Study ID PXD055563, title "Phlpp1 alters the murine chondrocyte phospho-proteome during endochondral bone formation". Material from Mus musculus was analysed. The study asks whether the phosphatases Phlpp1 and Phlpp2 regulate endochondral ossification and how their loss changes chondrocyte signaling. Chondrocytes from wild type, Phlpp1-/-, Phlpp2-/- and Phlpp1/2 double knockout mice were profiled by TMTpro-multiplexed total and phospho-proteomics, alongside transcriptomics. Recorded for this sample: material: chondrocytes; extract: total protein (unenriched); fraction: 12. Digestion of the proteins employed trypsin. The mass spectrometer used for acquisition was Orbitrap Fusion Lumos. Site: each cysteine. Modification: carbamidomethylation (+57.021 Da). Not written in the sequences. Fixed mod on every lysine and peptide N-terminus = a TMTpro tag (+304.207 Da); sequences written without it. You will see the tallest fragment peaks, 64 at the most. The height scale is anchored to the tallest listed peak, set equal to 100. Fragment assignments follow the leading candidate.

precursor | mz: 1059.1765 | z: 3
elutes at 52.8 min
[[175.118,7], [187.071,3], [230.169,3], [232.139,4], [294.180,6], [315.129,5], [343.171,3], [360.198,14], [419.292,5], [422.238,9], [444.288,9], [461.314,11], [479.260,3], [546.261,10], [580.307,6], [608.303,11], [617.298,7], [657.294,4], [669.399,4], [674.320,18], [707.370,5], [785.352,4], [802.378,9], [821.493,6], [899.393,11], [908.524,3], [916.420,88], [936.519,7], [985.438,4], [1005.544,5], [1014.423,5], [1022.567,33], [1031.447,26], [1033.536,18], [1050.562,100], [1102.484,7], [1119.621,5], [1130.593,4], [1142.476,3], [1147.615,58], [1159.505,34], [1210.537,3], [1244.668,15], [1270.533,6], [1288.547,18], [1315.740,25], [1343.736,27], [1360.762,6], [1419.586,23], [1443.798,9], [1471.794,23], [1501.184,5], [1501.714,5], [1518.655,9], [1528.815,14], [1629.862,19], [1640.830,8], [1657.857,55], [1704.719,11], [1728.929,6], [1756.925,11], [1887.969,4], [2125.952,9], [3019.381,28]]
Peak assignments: 175.118 -> y1 | 232.139 -> y2 | 360.198 -> y3 | 546.261 -> y5 | 617.298 -> y6 | 674.320 -> y7 | 802.378 -> y8 | 916.420 -> y9 | 1031.447 -> y10 | 1102.484 -> y11 | 1159.505 -> y12 | 1288.547 -> y13 | 1419.586 -> y14 | 1518.655 -> y15 | 1704.719 -> y17 | 2125.952 -> y21 | 461.314 -> b1 | 936.519 -> b5 | 1050.562 -> b6 | 1147.615 -> b7 | 1244.668 -> b8 | 1343.736 -> b9 | 1471.794 -> b10 | 1528.815 -> b11 | 1657.857 -> b12 | 1756.925 -> b13 | 1887.969 -> b14 | 343.171 -> y3-17 | 657.294 -> y7-17 | 785.352 -> y8-17 | 899.393 -> y9-17 | 1014.423 -> y10-17 | 1142.476 -> y12-17 | 1270.533 -> y13-18 | 669.399 -> b3-17 | 1033.536 -> b6-17 | 1130.593 -> b7-17 | 1640.830 -> b12-17 | 908.524 -> a5 | 1022.567 -> a6 | 1119.621 -> a7 | 1315.740 -> a9 | 1443.798 -> a10 | 1629.862 -> a12 | 1728.929 -> a13 | 187.071 -> GE internal | 294.180 -> PPV internal | 315.129 -> QGE internal | 422.238 -> PPVQ internal | 479.260 -> PPVQG internal | 608.303 -> PPVQGE internal
Leading candidate: RPQYSNPPVQGEVMEGADNQGAGEQGR 99%
Modifications: only the fixed ones
Chemical formula: C125[13C]7H208N40[15N]2O47S
Bond coverage: 22 of 26
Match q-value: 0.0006
Precursor neutral mass: 3174.508 Da